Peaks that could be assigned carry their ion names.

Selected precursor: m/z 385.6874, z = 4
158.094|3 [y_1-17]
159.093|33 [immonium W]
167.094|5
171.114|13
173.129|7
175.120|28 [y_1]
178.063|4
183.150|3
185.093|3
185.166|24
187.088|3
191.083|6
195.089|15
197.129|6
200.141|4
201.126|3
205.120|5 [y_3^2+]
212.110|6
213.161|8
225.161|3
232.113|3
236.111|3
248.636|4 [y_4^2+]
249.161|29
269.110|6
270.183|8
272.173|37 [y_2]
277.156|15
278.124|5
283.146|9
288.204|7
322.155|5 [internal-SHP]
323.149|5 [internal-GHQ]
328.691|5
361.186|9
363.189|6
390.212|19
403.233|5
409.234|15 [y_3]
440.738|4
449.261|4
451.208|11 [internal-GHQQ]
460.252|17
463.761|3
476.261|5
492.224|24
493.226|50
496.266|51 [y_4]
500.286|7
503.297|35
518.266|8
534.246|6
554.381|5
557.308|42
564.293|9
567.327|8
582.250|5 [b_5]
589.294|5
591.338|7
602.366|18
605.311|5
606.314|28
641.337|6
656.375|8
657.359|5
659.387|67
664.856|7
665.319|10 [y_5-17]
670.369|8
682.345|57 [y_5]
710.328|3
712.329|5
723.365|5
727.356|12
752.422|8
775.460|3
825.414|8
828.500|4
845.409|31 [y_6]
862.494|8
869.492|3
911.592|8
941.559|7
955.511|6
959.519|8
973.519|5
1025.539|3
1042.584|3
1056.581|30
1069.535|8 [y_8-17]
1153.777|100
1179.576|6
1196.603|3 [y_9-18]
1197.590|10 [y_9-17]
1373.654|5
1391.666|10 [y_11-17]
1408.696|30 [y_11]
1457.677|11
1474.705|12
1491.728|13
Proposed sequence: MGHQQLYWSHPR
How sure: very strong
Modifications: none; Theoretical neutral mass: 1538.7201 Da; Error: +0.3 ppm; Share of listed intensity explained: 28%; Bond coverage: 8 of 11; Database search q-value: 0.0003; Protein's organism: Homo sapiens; Observed mass: 1538.720 Da; Stretches of unproven order: G2-Q5

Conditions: The sample is from Homo sapiens. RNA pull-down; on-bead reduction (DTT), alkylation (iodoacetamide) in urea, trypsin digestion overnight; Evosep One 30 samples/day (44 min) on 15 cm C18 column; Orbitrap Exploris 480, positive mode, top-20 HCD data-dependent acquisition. Enzymatic digestion was performed using trypsin. Measurements were performed with Orbitrap Exploris 480 as the instrument. Note that fragments of known charge are reported as if singly charged.